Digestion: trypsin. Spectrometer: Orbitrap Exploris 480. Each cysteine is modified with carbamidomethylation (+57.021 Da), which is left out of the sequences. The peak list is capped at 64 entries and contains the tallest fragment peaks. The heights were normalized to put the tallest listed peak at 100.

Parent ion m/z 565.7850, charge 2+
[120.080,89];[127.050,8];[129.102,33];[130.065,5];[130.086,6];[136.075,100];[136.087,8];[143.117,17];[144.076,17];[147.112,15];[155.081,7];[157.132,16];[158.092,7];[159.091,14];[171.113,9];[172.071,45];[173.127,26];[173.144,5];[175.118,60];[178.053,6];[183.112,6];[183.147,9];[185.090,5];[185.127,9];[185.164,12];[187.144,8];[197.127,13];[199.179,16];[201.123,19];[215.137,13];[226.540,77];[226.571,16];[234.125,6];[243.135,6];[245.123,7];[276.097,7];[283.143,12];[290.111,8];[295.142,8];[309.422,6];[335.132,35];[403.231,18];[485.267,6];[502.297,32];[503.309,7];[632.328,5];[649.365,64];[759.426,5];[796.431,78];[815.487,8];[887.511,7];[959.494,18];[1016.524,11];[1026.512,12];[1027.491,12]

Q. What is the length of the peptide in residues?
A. A total of 9 residues.

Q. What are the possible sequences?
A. NGYFFVLDR
Est. probability: 99%

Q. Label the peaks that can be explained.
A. y1 +R at 175.118 | y3 +LD at 403.231 | y4 +V at 502.297 | y5 +F at 649.365 | y6 +F at 796.431 | y7 +Y at 959.494 | y8 +G at 1016.524 | b2 +NG at 172.071 | b3 +Y at 335.132 | y1-NH3 at 158.092 | y4-NH3 at 485.267 | y4-NH3^2 at 243.135 | a2 at 144.076 | int FF at 295.142 | imm F at 120.080 | imm Y at 136.075